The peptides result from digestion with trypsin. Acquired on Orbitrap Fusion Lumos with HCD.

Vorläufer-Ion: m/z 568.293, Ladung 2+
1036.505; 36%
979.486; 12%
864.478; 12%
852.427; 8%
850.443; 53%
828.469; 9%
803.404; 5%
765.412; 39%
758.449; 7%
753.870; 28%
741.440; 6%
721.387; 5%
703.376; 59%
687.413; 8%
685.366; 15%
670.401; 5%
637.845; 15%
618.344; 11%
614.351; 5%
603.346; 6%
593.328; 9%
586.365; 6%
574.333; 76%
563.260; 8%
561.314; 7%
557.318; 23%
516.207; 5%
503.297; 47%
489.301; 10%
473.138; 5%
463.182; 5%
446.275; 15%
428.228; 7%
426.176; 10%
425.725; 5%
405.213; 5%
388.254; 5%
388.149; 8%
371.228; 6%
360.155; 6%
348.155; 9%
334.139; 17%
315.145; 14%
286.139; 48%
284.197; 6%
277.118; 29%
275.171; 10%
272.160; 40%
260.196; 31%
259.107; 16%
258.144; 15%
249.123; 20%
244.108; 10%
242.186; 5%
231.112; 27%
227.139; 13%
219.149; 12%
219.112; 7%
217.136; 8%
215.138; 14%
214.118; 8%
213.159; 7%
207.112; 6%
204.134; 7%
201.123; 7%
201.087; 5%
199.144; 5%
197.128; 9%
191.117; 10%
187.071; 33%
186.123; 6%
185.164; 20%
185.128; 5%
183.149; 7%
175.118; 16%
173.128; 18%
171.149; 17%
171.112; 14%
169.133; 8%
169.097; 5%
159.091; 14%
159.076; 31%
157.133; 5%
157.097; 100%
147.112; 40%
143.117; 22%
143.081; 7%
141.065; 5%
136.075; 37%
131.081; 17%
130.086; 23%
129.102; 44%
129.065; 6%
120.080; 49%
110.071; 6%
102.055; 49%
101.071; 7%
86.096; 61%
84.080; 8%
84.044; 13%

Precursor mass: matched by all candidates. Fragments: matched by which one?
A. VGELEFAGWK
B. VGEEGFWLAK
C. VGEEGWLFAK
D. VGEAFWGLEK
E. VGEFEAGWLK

(E)

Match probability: 99%
Matched peaks:
- 84.04: Imm-E-H2O
- 84.08: Imm-K-NH3
- 86.10: Imm-L/I
- 101.07: internal AG-CO
- 102.06: Imm-E
- 120.08: Imm-F
- 129.07: internal AG
- 129.10: a2
- 130.09: y1-NH3
- 147.11: y1
- 157.10: b2
- 159.08: internal GE-CO
- 159.09: Imm-W
- 187.07: internal GE
- 201.09: internal EA
- 242.19: y2-H2O
- 244.11: internal GW
- 249.12: internal EF-CO
- 258.14: a3
- 259.11: internal EF-H2O
- 260.20: y2
- 277.12: internal EF
- 286.14: b3
- 315.15: internal AGW
- 334.14: internal GEF
- 348.16: internal FEA
- 425.73: y7^2+
- 428.23: internal AGWL
- 446.28: y3
- 463.18: internal GEFE
- 503.30: y4
- 574.33: y5
- 685.37: y6-H2O
- 703.38: y6
- 850.44: y7
- 979.49: y8
- 1036.51: y9